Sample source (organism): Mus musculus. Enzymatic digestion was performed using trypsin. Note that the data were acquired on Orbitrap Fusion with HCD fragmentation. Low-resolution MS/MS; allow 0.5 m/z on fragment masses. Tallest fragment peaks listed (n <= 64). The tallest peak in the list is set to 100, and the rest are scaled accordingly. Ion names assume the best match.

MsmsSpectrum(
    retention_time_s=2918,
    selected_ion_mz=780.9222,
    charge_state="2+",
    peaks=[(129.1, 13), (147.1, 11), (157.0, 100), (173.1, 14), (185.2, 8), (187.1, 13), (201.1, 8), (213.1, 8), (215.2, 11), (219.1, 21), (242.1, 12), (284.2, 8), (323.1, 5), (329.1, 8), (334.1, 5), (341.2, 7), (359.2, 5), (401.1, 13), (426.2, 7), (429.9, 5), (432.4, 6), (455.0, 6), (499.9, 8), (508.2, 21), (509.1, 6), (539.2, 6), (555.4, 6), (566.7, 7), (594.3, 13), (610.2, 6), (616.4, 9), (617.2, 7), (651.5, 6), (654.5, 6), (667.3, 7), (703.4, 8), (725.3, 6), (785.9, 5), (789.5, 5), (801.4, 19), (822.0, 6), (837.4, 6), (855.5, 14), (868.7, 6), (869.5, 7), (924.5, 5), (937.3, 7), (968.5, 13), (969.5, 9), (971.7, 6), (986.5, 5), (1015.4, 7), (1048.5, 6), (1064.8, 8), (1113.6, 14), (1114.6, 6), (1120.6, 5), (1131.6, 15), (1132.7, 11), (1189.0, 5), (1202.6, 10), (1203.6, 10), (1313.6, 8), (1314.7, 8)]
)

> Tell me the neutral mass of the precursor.
1559.830 Da, which is the difference m/z − 1.00728 multiplied by 2.

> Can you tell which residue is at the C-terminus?
K, that is, lysine.

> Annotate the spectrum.
129.1	y1-H2O
147.1	y1
201.1	y2-NH3
242.1	b3-H2O
341.2	b4-H2O
359.2	b4
426.2	y4
539.2	y5
651.5	y12++
667.3	y6
789.5	b8-H2O
837.4	y8-H2O
855.5	y8
968.5	y9
969.5	y9 iso1
1113.6	y10-H2O
1131.6	y10
1132.7	y10 iso1
1202.6	y11
1203.6	y11 iso1

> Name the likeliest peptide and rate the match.
1) ASTVAYLTSQLHAAK (prob. 99%)

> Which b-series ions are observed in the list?
b4.